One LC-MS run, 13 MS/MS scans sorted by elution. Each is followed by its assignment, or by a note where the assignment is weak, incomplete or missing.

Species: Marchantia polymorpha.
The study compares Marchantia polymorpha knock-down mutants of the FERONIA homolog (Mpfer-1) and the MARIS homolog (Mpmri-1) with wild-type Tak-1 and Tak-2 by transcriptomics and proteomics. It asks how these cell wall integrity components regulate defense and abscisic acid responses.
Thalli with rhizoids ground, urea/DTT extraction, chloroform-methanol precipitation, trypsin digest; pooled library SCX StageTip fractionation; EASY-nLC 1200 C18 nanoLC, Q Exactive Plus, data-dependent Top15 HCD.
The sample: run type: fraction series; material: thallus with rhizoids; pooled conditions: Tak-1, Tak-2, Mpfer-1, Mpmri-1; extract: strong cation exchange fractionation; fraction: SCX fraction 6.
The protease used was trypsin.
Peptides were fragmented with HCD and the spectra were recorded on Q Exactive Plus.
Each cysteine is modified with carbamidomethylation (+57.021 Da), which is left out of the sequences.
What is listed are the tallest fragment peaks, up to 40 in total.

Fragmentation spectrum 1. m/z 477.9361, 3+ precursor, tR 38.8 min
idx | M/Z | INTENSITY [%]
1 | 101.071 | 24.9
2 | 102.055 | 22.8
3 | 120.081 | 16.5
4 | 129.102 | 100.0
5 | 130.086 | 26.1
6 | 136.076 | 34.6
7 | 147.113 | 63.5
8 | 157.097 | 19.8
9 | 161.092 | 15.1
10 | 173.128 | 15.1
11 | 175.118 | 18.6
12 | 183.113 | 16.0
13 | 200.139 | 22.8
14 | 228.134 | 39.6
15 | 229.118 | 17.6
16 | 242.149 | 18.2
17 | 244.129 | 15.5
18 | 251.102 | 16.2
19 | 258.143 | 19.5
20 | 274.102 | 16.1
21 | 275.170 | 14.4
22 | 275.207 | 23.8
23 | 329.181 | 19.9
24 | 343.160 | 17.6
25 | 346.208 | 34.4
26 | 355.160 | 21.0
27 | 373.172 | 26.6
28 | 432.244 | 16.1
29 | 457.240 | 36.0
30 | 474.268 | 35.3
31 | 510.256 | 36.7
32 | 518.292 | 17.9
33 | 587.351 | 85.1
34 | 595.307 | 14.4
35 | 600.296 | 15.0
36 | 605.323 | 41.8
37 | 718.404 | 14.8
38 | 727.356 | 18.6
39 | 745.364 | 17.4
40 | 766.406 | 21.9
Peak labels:
  147.113 y1+
  275.170 y2+
  346.208 y3+
  474.268 y4+
  587.351 y5+
  200.139 b2+
  329.181 b3+
  745.364 b7+
  129.102 y1-H2O+
  130.086 y1-NH3+
  258.143 y2-NH3+
  457.240 y4-NH3+
  183.113 b2-NH3+
  727.356 b7-H2O+
  101.071 imm Q
  102.055 imm E
Top candidate: AKELESSVLQAQK isolated at M+1, probability 0.99
Monoisotopic mass: 1429.7777 Da
Cleavages seen: 8 of 12

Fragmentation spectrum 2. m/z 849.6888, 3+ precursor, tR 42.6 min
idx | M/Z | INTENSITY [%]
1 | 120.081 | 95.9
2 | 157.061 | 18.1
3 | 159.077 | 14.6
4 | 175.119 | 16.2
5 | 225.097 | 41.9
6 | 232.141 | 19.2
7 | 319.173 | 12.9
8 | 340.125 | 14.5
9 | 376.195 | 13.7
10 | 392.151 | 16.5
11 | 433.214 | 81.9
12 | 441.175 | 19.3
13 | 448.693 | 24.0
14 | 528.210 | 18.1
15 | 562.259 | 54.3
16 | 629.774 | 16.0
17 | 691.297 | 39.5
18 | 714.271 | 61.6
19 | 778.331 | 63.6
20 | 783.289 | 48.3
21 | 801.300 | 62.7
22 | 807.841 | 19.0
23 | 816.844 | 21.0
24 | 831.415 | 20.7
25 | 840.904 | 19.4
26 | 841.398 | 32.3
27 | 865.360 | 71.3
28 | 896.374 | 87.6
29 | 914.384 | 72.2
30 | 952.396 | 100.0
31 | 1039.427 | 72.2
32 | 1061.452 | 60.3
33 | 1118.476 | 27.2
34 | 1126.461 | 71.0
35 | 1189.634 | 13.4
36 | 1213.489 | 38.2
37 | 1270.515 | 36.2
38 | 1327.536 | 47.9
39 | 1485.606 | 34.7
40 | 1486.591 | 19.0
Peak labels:
  175.119 y1+
  232.141 y2+
  319.173 y3+
  376.195 y4+
  433.214 y5+
  562.259 y6+
  691.297 y7+
  778.331 y8+
  865.360 y9+
  952.396 y10+
  1039.427 y11+
  1126.461 y12+
  1213.489 y13+
  1270.515 y14+
  1327.536 y15+
  1485.606 y17+
  816.844 y18++
  225.097 b2+
  340.125 b3+
  441.175 b4+
  528.210 b5+
  714.271 b7+
  801.300 b8+
  914.384 b9+
  1061.452 b10+
  1118.476 b11+
  807.841 y18-H2O++
  783.289 b8-H2O+
  392.151 b8-H2O++
  896.374 b9-H2O+
  448.693 b9-H2O++
  629.774 b13-H2O++
  159.077 internal-GT
  120.081 imm F
Top candidate: SHDTSGESIFGTGGSSSSSSEEGGSGR isolated at M+1, probability 0.99
Monoisotopic mass: 2545.0437 Da
Cleavages seen: 24 of 26

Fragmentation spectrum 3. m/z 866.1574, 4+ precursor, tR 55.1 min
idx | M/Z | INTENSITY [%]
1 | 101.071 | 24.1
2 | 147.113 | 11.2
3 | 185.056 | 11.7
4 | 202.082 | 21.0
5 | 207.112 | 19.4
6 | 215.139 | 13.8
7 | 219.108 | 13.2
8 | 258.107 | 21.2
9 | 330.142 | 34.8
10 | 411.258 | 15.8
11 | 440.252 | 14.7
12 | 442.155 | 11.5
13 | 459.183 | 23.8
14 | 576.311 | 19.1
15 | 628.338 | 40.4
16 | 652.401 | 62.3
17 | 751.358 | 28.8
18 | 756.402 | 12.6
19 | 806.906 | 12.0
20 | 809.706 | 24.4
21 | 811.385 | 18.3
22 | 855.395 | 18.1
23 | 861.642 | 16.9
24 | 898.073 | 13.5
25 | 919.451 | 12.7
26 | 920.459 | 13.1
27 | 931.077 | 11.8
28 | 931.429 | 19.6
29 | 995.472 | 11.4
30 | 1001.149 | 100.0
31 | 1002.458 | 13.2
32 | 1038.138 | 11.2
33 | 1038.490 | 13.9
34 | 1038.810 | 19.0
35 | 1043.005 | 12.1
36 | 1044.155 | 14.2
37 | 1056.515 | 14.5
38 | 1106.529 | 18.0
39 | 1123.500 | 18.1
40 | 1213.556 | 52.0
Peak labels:
  628.338 y6+
  756.402 y7+
  919.451 y8+
  1056.515 y9+
  806.906 y14++
  1043.005 y18++
  1213.556 y21++
  898.073 y23+++
  1001.149 y26+++
  1044.155 y27+++
  202.082 b2+
  330.142 b3+
  459.183 b4+
  185.056 b2-NH3+
  442.155 b4-NH3+
  751.358 b7-NH3+
  258.107 internal-QE
  576.311 internal-PIVEH
  101.071 imm Q
  920.459 y8+ isotope
Top candidate: SNQEPIVEHPEDDDNKNTEIVHYQPAPSTR isolated at M+2, probability 0.90
Monoisotopic mass: 3458.5975 Da
Cleavages seen: 11 of 29
Source protein: Uncharacterized protein (AXG93_673s1170, A0A176WI91)

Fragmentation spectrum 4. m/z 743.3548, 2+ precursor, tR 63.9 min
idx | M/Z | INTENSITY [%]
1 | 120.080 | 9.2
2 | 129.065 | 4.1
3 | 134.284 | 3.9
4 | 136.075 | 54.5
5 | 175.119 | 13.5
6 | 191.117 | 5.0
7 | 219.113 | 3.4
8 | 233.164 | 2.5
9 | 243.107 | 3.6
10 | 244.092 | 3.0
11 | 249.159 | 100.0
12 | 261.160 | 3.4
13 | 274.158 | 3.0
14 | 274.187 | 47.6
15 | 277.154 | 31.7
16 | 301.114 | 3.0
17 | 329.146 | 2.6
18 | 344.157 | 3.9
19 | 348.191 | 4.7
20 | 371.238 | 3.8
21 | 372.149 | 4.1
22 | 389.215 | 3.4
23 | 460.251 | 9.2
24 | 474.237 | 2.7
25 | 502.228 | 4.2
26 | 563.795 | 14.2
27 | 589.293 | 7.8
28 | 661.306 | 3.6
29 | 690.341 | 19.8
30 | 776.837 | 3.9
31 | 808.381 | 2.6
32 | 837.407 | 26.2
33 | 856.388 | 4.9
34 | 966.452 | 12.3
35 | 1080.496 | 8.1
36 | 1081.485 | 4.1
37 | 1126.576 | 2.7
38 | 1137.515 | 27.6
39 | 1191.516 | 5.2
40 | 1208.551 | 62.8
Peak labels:
  175.119 y1+
  274.187 y2+
  389.215 y3+
  460.251 y4+
  589.293 y5+
  690.341 y6+
  837.407 y7+
  966.452 y8+
  1080.496 y9+
  1137.515 y10+
  1208.551 y11+
  277.154 b2+
  348.191 b3+
  1191.516 y11-NH3+
  502.228 b5-NH3+
  249.159 a2+
  129.065 internal-AG
  243.107 internal-AGN
  244.092 internal-NE
  301.114 internal-GNE
  372.149 internal-AGNE
  120.080 imm F
  136.075 imm Y
Top candidate: YIAGNEFTEADVR isolated at M+1, probability 0.99
Monoisotopic mass: 1483.6943 Da
Cleavages seen: 11 of 12
Source protein: GST C-terminal domain-containing protein (AXG93_369s1470, A0A176VTV8)

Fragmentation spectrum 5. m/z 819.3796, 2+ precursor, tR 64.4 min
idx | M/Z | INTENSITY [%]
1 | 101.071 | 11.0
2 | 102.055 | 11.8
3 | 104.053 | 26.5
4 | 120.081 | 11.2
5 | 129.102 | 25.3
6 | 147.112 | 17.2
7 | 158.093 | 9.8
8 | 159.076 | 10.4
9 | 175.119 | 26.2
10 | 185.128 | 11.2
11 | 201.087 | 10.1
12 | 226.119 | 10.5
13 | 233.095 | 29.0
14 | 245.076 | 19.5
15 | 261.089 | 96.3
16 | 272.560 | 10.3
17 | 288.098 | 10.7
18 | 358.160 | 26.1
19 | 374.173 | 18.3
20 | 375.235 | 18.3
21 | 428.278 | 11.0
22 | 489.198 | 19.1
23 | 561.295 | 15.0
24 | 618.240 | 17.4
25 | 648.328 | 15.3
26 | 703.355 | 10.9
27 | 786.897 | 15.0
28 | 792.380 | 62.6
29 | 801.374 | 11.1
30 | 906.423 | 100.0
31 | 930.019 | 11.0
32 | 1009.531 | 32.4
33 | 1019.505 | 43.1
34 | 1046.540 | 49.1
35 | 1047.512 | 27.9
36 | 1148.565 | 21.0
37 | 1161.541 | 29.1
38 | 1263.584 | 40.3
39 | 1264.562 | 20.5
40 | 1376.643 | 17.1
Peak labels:
  175.119 y1+
  375.235 y3+
  561.295 y5+
  648.328 y6+
  792.380 y8+
  906.423 y9+
  1019.505 y10+
  1263.584 y12+
  1376.643 y13+
  261.089 b2+
  374.173 b3+
  489.198 b4+
  618.240 b5+
  158.093 y1-NH3+
  233.095 a2+
  245.076 internal-DE
  358.160 internal-ELD
  102.055 imm E
  104.053 imm M
Top candidate: MELDELNGSSGETVR isolated at M+1, probability 0.99
Monoisotopic mass: 1635.7410 Da
Cleavages seen: 10 of 14

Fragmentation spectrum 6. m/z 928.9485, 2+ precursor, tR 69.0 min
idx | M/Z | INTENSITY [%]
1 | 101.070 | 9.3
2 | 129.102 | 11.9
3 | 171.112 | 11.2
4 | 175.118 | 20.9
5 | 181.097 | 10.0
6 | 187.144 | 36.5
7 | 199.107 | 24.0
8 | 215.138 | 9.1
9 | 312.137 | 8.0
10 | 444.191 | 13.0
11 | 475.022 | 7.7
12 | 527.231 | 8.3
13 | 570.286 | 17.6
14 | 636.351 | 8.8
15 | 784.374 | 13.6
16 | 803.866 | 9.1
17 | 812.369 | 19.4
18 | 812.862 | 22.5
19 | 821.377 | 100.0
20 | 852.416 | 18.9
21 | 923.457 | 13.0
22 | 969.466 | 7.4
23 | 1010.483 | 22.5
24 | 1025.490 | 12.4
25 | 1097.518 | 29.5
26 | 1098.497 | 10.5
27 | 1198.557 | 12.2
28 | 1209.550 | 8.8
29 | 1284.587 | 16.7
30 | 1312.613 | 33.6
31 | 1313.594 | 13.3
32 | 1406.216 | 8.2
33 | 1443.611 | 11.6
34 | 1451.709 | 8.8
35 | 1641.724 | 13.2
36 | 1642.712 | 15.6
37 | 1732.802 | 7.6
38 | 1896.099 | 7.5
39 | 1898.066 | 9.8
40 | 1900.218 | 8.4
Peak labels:
  175.118 y1+
  636.351 y5+
  852.416 y7+
  923.457 y8+
  1010.483 y9+
  1097.518 y10+
  1198.557 y11+
  1312.613 y12+
  1641.724 y15+
  821.377 y15++
  215.138 b2+
  812.369 y15-H2O++
  812.862 y15-NH3++
  187.144 a2+
  171.112 internal-PT-CO
  181.097 internal-PT-H2O
  199.107 internal-PT
  444.191 internal-PTMN
Top candidate: TIPTMNTSSATDNYAIR isolated at M+1, probability 0.99
Monoisotopic mass: 1854.8782 Da
Cleavages seen: 9 of 16

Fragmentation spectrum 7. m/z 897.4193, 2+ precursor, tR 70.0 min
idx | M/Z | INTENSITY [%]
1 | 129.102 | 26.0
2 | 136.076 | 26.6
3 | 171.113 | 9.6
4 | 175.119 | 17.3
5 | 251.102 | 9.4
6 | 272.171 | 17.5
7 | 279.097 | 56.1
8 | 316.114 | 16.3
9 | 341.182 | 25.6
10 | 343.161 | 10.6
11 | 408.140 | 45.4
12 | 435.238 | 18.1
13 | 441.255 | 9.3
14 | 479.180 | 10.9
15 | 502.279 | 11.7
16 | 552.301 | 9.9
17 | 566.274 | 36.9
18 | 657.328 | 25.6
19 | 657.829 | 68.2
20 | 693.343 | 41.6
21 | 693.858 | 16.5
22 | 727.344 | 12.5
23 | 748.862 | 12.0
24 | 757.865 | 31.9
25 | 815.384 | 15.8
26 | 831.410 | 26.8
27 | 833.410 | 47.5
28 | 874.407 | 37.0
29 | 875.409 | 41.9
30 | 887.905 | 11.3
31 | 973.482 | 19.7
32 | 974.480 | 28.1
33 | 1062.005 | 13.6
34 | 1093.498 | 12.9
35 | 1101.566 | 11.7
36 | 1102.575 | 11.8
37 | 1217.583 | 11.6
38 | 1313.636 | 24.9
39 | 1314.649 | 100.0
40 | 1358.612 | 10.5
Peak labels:
  175.119 y1+
  272.171 y2+
  435.238 y3+
  727.344 y5+
  874.407 y6+
  973.482 y7+
  1101.566 y8+
  1313.636 y10+
  657.328 y10++
  279.097 b2+
  408.140 b3+
  479.180 b4+
  748.862 y12-NH3++
  251.102 a2+
  887.905 parent-NH3++
  316.114 internal-DEA
  341.182 internal-PDK
  136.076 imm Y
  657.829 y10++ isotope
  875.409 y6+ isotope
  974.480 y7+ isotope
  1102.575 y8+ isotope
  1314.649 y10+ isotope
Top candidate: YDEAPDKVFYEYPR isolated at M+2, probability 0.99
Monoisotopic mass: 1790.8152 Da
Cleavages seen: 10 of 13
Source protein: Methyltransferase type 11 domain-containing protein (AXG93_1502s1280, A0A176WD37)

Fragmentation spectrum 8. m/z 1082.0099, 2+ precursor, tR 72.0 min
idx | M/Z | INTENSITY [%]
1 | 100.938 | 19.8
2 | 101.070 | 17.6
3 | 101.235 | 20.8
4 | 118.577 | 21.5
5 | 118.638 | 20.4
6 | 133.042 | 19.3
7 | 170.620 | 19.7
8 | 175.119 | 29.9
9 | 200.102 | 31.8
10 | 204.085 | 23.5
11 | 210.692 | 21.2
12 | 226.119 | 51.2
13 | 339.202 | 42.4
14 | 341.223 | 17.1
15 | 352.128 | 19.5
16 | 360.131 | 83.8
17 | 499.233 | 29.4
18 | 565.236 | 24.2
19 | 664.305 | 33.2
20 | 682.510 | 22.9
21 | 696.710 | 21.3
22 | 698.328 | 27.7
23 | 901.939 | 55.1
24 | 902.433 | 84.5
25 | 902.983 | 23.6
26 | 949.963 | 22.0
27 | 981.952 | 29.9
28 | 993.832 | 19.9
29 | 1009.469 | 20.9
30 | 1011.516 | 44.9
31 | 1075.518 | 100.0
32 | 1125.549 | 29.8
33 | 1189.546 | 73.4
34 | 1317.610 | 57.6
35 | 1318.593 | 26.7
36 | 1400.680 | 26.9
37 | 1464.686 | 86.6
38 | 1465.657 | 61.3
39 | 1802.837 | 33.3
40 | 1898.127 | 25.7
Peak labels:
  175.119 y1+
  565.236 y4+
  664.305 y5+
  1075.518 y9+
  1189.546 y10+
  1317.610 y11+
  1464.686 y12+
  901.939 y15++
  981.952 y16++
  200.102 b2+
  360.131 b3+
  698.328 b6+
  1011.516 y9-CH4SO+
  1400.680 y12-CH4SO+
  949.963 y16-CH4SO++
  226.119 internal-PQ
  339.202 internal-PQI
  499.233 internal-CPQI
  101.070 imm Q
  133.042 imm C(cam)
  902.433 y15++ isotope
Top candidate: AQCPQIFQNPNTVVQM(+15.99)DR isolated at M+1, probability 0.99
Monoisotopic mass: 2161.0045 Da
Cleavages seen: 9 of 17
Source protein: Peroxidase (AXG93_2318s1390, A0A176VQ06)

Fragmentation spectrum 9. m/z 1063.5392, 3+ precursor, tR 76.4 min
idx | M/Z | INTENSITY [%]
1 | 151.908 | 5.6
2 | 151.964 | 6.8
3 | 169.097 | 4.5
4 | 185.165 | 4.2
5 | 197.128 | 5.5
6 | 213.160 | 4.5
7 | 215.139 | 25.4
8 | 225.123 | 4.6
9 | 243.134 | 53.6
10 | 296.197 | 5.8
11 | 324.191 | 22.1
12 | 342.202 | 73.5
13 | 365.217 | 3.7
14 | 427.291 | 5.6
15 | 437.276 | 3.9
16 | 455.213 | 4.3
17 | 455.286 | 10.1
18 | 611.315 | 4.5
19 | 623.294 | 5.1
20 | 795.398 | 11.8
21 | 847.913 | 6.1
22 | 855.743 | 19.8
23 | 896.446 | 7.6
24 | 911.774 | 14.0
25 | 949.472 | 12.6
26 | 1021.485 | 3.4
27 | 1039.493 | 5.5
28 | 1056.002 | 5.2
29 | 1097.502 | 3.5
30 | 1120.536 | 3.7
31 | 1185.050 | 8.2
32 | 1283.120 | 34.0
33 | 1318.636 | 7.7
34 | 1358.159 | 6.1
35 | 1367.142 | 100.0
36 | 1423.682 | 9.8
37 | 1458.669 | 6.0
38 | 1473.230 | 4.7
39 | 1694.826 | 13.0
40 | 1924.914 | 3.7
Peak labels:
  611.315 y5+
  795.398 y7+
  896.446 y8+
  1694.826 y15+
  847.913 y15++
  1924.914 y17+
  1056.002 y19++
  1120.536 y20++
  1185.050 y21++
  1283.120 y23++
  1318.636 y24++
  1367.142 y25++
  1423.682 y26++
  949.472 y26+++
  1473.230 y27++
  243.134 b2+
  342.202 b3+
  455.286 b4+
  1358.159 y25-H2O++
  225.123 b2-H2O+
  324.191 b3-H2O+
  437.276 b4-H2O+
  215.139 a2+
  427.291 a4+
  169.097 internal-PA
  185.165 internal-IV-CO
  197.128 internal-PV
  213.160 internal-IV
  365.217 internal-PAPV
  455.213 internal-PVEE
Top candidate: EIVLPAPVEESVTEPESEKEVTPSPTHEK isolated at M+1, probability 0.90
Monoisotopic mass: 3186.5820 Da
Cleavages seen: 13 of 28
Source protein: Uncharacterized protein (MARPO_0081s0068, A0A2R6WKH0)

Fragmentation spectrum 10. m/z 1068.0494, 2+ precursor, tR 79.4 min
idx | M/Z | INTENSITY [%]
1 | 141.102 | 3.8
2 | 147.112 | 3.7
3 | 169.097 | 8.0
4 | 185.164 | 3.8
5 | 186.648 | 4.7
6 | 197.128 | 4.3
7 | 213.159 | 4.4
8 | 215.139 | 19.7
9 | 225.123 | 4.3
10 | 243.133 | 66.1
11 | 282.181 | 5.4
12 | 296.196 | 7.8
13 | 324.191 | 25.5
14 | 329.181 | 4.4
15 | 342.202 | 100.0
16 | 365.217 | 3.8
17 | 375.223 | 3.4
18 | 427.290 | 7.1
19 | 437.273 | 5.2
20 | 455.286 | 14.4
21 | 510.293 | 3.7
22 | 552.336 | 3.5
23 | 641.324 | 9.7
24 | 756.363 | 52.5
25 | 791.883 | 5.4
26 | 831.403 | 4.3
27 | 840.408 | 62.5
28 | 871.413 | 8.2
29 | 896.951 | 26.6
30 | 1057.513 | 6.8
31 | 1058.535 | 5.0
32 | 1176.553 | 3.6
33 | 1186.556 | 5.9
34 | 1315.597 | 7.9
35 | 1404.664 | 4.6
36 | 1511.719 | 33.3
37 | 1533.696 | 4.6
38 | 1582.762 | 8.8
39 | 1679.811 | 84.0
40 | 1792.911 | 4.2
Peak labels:
  147.112 y1+
  375.223 y3+
  641.324 y5+
  871.413 y7+
  1057.513 y9+
  1186.556 y10+
  1315.597 y11+
  1511.719 y13+
  756.363 y13++
  1582.762 y14+
  791.883 y14++
  1679.811 y15+
  840.408 y15++
  896.951 y16++
  243.133 b2+
  342.202 b3+
  455.286 b4+
  552.336 b5+
  831.403 y15-H2O++
  225.123 b2-H2O+
  324.191 b3-H2O+
  437.273 b4-H2O+
  215.139 a2+
  427.290 a4+
  1058.535 parent-H2O++
  141.102 internal-PA-CO
  169.097 internal-PA
  185.164 internal-IV-CO
  197.128 internal-PV
  213.159 internal-IV
  282.181 internal-LPA
  365.217 internal-PAPV
Top candidate: EIVLPAPVEESVTEHEVEK isolated at M+1, probability 0.99
Monoisotopic mass: 2133.0841 Da
Cleavages seen: 12 of 18
Source protein: Uncharacterized protein (MARPO_0081s0068, A0A2R6WKH0)

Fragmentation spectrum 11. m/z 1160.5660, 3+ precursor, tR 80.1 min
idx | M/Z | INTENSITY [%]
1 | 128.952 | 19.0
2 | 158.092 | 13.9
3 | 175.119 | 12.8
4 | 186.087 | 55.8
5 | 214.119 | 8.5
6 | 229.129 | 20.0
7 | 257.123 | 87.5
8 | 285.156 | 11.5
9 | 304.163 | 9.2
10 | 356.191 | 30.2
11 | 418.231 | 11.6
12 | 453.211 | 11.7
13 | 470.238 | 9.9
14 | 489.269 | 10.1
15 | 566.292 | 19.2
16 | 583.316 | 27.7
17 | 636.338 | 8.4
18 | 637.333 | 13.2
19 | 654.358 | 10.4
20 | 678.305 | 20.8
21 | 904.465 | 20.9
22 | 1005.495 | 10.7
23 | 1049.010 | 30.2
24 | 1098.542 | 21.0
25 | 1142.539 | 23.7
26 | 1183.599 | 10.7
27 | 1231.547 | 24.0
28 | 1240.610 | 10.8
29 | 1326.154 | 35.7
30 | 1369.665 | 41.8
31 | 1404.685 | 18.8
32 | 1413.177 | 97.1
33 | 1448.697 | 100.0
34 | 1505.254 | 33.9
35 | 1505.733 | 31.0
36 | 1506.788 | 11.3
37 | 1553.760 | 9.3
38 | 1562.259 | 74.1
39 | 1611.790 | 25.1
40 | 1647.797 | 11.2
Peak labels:
  175.119 y1+
  304.163 y2+
  678.305 y6+
  1231.547 y11+
  904.465 y16++
  1005.495 y18++
  1049.010 y19++
  1098.542 y20++
  1183.599 y22++
  1240.610 y23++
  1326.154 y25++
  1369.665 y26++
  1413.177 y27++
  1448.697 y28++
  1505.254 y29++
  1562.259 y30++
  1611.790 y31++
  186.087 b2+
  257.123 b3+
  356.191 b4+
  470.238 b5+
  583.316 b6+
  654.358 b7+
  1404.685 y27-NH3++
  1553.760 y30-NH3++
  453.211 b5-NH3+
  566.292 b6-NH3+
  636.338 b7-H2O+
  637.333 b7-NH3+
  158.092 a2+
  229.129 a3+
  214.119 internal-VN
  285.156 internal-AVN
Top candidate: NAAVNLASSGNNAVVSSDRPPLLPLNNDASSEER isolated at M+1, probability 0.90
Monoisotopic mass: 3477.7084 Da
Cleavages seen: 18 of 33

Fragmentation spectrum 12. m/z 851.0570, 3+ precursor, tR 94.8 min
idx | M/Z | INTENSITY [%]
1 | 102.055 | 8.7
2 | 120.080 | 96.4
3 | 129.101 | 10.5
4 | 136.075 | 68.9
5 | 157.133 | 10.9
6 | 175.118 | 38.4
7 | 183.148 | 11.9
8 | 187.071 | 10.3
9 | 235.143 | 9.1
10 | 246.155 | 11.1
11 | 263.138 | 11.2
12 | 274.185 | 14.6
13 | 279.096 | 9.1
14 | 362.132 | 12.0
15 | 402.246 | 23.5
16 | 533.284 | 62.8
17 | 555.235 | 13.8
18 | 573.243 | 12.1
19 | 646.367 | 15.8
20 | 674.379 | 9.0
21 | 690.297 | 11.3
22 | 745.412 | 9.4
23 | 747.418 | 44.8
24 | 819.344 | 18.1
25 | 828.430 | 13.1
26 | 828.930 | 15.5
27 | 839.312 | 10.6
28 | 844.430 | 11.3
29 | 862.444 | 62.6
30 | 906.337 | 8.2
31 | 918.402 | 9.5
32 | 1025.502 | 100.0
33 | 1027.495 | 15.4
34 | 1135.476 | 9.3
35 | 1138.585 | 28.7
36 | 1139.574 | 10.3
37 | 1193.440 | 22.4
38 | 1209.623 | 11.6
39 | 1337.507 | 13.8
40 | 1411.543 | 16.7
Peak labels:
  175.118 y1+
  274.185 y2+
  402.246 y3+
  533.284 y4+
  646.367 y5+
  747.418 y6+
  862.444 y7+
  1025.502 y8+
  1138.585 y9+
  1209.623 y10+
  187.071 b2+
  573.243 b6+
  906.337 b9+
  1193.440 b12+
  1411.543 b14+
  844.430 y7-H2O+
  555.235 b6-H2O+
  279.096 internal-YD
  102.055 imm E
  120.080 imm F
  136.075 imm Y
Top candidate: ADGETVGM(+15.99)ETEGFAIYDTLMQVR isolated at M+2, probability 0.99
Monoisotopic mass: 2548.1462 Da
Cleavages seen: 14 of 22
Source protein: ATP-dependent Clp protease proteolytic subunit (AXG93_1433s1320, A0A176WA01)

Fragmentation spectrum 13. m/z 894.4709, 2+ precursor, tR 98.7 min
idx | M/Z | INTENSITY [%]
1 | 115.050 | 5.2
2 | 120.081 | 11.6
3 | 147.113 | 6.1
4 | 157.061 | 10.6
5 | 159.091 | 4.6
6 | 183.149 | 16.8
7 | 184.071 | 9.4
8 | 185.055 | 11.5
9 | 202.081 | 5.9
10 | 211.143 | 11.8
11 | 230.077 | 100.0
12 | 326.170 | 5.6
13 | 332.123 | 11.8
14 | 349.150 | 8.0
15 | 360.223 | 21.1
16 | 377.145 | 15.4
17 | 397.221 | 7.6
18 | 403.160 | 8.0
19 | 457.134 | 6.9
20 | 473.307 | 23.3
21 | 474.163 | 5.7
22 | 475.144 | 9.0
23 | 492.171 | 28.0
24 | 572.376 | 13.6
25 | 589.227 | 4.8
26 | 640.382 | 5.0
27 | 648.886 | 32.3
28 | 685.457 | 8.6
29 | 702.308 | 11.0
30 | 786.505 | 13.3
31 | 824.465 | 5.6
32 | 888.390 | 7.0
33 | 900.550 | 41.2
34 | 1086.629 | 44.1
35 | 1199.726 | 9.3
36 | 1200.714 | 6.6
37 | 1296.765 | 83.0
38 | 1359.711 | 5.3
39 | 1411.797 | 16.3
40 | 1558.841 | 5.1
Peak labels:
  147.113 y1+
  360.223 y4+
  473.307 y5+
  572.376 y6+
  685.457 y7+
  786.505 y8+
  900.550 y9+
  1086.629 y10+
  1296.765 y12+
  648.886 y12++
  1411.797 y13+
  230.077 b2+
  377.145 b3+
  492.171 b4+
  589.227 b5+
  702.308 b6+
  888.390 b7+
  474.163 b4-H2O+
  475.144 b4-NH3+
  202.081 a2+
  349.150 a3+
  115.050 internal-GG
  183.149 internal-PL-CO
  211.143 internal-PL
  326.170 internal-DPL
  397.221 internal-PLW
  120.081 imm F
  159.091 imm W
Top candidate: NN(+0.98)FDPLWNTLVLGGVK, probability 0.60; alternatively N(+0.98)NFDPLWNTLVLGGVK, probability 0.40
The site of the modification is ambiguous.